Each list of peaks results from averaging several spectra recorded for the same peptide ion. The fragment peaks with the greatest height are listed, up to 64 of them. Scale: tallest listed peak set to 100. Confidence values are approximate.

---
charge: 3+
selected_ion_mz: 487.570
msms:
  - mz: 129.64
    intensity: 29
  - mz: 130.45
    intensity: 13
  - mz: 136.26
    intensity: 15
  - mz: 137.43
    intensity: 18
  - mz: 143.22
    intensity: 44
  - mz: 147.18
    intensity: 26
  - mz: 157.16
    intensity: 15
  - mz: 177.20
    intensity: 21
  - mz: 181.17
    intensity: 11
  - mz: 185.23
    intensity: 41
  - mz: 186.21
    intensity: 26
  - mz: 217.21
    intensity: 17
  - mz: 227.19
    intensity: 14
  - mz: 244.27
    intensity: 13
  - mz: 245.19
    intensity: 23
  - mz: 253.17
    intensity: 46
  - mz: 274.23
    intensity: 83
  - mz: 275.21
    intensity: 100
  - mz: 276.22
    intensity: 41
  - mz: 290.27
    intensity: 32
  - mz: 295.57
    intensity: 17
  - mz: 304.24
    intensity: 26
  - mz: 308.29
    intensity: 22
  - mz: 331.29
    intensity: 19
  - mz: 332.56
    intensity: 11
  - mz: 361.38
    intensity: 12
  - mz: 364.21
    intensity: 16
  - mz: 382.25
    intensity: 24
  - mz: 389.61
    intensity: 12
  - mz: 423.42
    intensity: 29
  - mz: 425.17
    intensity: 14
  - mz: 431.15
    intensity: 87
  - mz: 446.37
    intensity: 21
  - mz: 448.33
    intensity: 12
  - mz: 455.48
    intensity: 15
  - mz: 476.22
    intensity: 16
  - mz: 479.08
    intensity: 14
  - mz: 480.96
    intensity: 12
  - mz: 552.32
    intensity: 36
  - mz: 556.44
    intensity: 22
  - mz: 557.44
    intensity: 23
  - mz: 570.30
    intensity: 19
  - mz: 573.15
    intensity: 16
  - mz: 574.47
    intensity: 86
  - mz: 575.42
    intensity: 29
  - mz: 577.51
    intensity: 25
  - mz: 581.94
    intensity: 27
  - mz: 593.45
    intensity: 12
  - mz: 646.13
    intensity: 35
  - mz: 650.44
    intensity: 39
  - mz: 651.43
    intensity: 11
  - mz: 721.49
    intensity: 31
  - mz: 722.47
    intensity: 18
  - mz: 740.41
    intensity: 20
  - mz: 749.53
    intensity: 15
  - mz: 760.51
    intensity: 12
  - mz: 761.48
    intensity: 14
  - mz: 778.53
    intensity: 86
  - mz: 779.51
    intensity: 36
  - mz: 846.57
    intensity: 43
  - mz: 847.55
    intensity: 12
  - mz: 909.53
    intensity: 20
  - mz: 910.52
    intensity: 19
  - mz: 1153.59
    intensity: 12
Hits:
#1 GLHDEMGFSRPSK [confident]
Modified residues: none; Molecular formula: C62H97N19O20S; Theoretical neutral mass: 1459.6878 Da; Matched intensity: 49%; Order not fixed by the main ion series: G1-L2, P11-S12
Assigned peaks:
147.18,y1
331.29,y3
244.27,y4(2+)
574.47,y5
721.49,y6
361.38,y6(2+)
778.53,y7
909.53,y8
455.48,y8(2+)
304.24,y8(3+)
1153.59,y10
577.51,y10(2+)
646.13,y11(2+)
431.15,y11(3+)
308.29,b3
423.42,b4
552.32,b5
740.41,b7
217.21,y2-17
556.44,y5-18
760.51,y7-18
761.48,y7-17
290.27,b3-18
143.22,a2
557.44,y5-17 or b10-17(2+)
575.42,y5+i
722.47,y6+i
779.51,y7+i

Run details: Sampled organism(s): Zea mays. For these spectra the fragmentation method was HCD. Fragment tolerance: 0.5 m/z.